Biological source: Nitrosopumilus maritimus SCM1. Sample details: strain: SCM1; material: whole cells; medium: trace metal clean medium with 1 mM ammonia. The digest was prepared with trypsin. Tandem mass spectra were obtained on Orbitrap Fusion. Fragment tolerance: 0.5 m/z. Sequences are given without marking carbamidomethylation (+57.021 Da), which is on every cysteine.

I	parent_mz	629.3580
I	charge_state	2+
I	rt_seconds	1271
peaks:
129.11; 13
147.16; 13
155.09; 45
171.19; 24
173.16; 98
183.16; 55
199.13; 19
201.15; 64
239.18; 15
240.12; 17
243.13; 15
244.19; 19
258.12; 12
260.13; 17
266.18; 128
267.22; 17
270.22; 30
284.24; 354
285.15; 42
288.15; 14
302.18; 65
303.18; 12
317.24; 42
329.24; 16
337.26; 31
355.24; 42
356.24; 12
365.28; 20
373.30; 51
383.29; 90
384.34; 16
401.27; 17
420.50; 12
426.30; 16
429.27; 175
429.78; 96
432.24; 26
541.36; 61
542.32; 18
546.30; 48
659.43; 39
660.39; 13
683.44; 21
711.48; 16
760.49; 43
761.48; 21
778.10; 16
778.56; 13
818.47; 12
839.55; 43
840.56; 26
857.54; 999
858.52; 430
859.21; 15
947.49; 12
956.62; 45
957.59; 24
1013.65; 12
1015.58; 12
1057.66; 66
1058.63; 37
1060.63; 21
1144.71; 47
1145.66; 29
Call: ISTVPTINDGLK, probability 99%
Mods: none | Elemental formula: C55H96N14O19 | Precursor error: +3.0 ppm | Matched intensity: 75% | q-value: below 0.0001 | From protein: Oxidoreductase domain protein (Nmar_0153, A9A1T0) | Species: Nitrosopumilus maritimus | Order not fixed by the main ion series: G10-L11
Peak annotations:
- y1, 147.16
- y3, 317.24
- y4, 432.24
- y5, 546.30
- y6, 659.43
- y7, 760.49
- y8, 857.54
- y8++, 429.27
- y9, 956.62
- y10, 1057.66
- y11, 1144.71
- b2, 201.15
- b3, 302.18
- y8-H2O, 839.55
- b2-H2O, 183.16
- b3-H2O, 284.24
- b4-H2O, 383.29
- a2, 173.16
- a4, 373.30
- b4-H2O M+1, 384.34
- y6 M+1, 660.39
- y7 M+1, 761.48
- y8 M+1, 858.52
- y9 M+1, 957.59
- y10 M+1, 1058.63
- y11 M+1, 1145.66